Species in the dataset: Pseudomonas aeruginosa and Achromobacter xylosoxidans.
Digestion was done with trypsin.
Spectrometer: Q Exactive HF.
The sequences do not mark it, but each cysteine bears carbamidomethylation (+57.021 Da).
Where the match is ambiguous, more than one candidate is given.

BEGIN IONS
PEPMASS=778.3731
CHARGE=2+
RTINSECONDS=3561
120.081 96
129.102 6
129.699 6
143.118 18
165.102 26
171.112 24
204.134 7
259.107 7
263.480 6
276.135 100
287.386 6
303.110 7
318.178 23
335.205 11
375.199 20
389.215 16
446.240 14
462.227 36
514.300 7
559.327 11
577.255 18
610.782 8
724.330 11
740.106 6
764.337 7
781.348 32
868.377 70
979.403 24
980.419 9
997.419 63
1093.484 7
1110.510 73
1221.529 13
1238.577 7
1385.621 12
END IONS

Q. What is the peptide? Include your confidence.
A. AVFQLESGFDSGNGK
Probability correct: 99%

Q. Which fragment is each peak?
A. 204.134 = y_2+, 375.199 = y_4+, 462.227 = y_5+, 577.255 = y_6+, 724.330 = y_7+, 781.348 = y_8+, 868.377 = y_9+, 997.419 = y_10+, 1110.510 = y_11+, 1385.621 = y_13+, 171.112 = b_2+, 318.178 = b_3+, 446.240 = b_4+, 559.327 = b_5+, 1238.577 = b_12+, 129.102 = y_1-H2O+, 979.403 = y_10-H2O+, 1093.484 = y_11-NH3+, 610.782 = y_12-H2O++, 1221.529 = b_12-NH3+, 143.118 = a_2+, 276.135 = int FQ, 389.215 = int FQL, 120.081 = immonium F

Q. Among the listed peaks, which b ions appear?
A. b2, b3, b4, b5 and b12.

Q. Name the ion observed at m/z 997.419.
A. The peak at m/z 997.419 is y_10+: the last 10 residues (ESGFDSGNGK), charge 1+.

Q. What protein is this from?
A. Porin (O9570_02580, A0A9W5AC69, Alcaligenes xylosoxydans), residues 77 to 91 (other genes whose proteins hold it: 1).

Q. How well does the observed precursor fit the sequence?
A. The theoretical value, m/z 778.3730, yields a relative error of +0.1 ppm.